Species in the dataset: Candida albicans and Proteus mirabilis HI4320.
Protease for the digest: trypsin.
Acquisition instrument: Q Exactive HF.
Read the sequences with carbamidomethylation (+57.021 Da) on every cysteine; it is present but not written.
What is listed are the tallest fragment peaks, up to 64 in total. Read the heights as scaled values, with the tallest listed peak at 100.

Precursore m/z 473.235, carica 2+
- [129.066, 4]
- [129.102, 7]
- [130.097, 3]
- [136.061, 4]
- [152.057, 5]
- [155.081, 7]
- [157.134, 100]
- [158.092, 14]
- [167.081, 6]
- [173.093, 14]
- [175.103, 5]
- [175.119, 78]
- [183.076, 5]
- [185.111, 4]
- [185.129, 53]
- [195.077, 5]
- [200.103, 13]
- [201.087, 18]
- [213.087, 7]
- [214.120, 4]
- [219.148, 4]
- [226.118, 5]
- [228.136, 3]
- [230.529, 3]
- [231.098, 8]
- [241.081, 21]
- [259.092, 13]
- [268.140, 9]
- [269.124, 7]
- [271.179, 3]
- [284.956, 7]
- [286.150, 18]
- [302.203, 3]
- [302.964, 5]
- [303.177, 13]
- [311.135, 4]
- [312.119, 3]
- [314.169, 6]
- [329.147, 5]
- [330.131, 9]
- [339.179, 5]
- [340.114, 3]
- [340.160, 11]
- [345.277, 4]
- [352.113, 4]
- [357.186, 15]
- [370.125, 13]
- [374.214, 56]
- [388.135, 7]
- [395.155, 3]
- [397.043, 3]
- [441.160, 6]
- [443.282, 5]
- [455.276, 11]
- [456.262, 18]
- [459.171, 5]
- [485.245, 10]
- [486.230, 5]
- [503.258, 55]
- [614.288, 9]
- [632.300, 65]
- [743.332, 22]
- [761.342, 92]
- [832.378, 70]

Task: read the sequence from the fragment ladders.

With a charge of 2+, the precursor at m/z 473.235 amounts to 944.455 Da as a neutral molecule.

The y series is read from the C-terminus and starts from water plus a proton (19.018):
y1 175.119: +156.101 = R
y2 303.177: +128.058 = Q
y3 374.214: +71.037 = A
y4 503.258: +129.044 = E
y5 632.300: +129.042 = E
y6 761.342: +129.042 = E
y7 832.378: +71.036 = A
End of the y ladder to MH+: 113.08 = L/I

b series from the N-terminal end, starting value H+ (1.007):
b2 185.129: +184.122 = a gap that fits A + L/I (order open)
b3 314.169: +129.040 = E

The spectrum matches LAEEEAQR, whose calculated mass is 944.456 Da. The masses do not tell L from I, so that choice is not read from the ladders.

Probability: 99%
Annotation:
157.134	a2
158.092	y1-NH3
173.093	int AE-CO
175.119	y1
183.076	int AE-H2O
185.129	b2
200.103	int AQ
201.087	int AE
231.098	int EE-CO
241.081	int EE-H2O
259.092	int EE
286.150	y2-NH3
303.177	y2
311.135	int EAQ-H2O
312.119	int AEE-H2O
314.169	b3
329.147	int EAQ
330.131	int AEE
357.186	y3-NH3
370.125	int EEE-H2O
374.214	y3
388.135	int EEE
459.171	int AEEE
485.245	y4-H2O
486.230	y4-NH3
503.258	y4
614.288	y5-H2O
632.300	y5
743.332	y6-H2O
761.342	y6
832.378	y7